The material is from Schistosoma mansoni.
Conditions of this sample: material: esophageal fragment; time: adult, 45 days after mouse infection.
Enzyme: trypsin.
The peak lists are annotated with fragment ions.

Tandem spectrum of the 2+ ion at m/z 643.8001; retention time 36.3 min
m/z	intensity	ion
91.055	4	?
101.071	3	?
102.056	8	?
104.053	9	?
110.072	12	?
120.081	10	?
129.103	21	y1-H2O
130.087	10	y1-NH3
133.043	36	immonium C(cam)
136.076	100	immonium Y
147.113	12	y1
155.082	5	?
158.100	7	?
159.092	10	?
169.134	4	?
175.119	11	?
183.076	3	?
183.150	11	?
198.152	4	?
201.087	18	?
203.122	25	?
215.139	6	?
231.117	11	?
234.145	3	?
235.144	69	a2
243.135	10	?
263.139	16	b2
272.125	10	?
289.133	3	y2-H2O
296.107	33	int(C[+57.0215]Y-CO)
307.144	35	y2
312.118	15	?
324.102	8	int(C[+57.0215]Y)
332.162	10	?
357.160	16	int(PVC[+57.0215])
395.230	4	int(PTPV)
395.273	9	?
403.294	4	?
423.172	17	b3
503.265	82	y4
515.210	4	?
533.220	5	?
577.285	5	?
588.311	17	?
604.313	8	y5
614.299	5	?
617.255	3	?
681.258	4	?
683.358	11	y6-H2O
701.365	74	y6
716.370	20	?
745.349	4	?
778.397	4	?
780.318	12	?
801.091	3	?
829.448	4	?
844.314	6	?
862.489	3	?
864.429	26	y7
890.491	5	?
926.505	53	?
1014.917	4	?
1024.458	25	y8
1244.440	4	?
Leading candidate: YVC[+57.0215]YPTPVC[+57.0215]K [almost certain]
PTMs: carbamidomethylation on C3 and carbamidomethylation on C9
Monoisotopic mass: 1285.5835 Da
Precursor error: +1.7 ppm
Matched intensity: 61%
Cleavages seen: 7 of 9
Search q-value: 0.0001
Observed mass: 1285.586 Da